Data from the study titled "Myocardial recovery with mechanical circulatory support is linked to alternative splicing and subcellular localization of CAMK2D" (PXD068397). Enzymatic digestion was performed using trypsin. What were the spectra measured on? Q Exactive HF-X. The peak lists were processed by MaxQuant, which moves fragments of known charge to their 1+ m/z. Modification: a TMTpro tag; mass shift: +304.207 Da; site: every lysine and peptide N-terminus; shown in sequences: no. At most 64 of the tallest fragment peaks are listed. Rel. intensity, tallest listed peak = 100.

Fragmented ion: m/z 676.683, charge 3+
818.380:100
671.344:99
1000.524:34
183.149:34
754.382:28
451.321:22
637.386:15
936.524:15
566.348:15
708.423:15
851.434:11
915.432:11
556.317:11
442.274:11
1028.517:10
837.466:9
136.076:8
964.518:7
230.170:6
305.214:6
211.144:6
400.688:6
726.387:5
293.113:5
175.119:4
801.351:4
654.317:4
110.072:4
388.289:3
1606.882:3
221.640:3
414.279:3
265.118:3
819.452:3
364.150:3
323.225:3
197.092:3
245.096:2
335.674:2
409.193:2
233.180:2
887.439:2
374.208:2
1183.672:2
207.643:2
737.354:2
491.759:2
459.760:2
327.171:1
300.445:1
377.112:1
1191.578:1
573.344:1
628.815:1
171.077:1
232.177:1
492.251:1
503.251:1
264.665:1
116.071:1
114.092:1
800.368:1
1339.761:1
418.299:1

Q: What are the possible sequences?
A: HNDM(+15.99)PIYEAADK
ID confidence: 99%
Alternative assignments: none close

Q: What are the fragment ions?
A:
451.321	y1
566.348	y2
637.386	y3
708.423	y4
837.466	y5
1000.524	y6
442.274	b1
221.640	b1^2
556.317	b2
671.344	b3
818.380	b4
915.432	b5
1028.517	b6
1191.578	b7
819.452	y5-H2O
491.759	y6-H2O^2
492.251	y6-NH3^2
654.317	b3-NH3
327.171	b3-H2O^2
754.382	b4-CH4SO
800.368	b4-H2O
801.351	b4-NH3
400.688	b4-H2O^2
851.434	b5-CH4SO
964.518	b6-CH4SO
414.279	a1
887.439	a5
183.149	int. PI-CO
211.144	int. PI
245.096	int. M(+15.99)P
265.118	int. YE-CO
293.113	int. YE
364.150	int. YEA
374.208	int. PIY
377.112	int. NDM(+15.99)
503.251	int. PIYE
110.072	H immonium
136.076	Y immonium
305.214	intact tag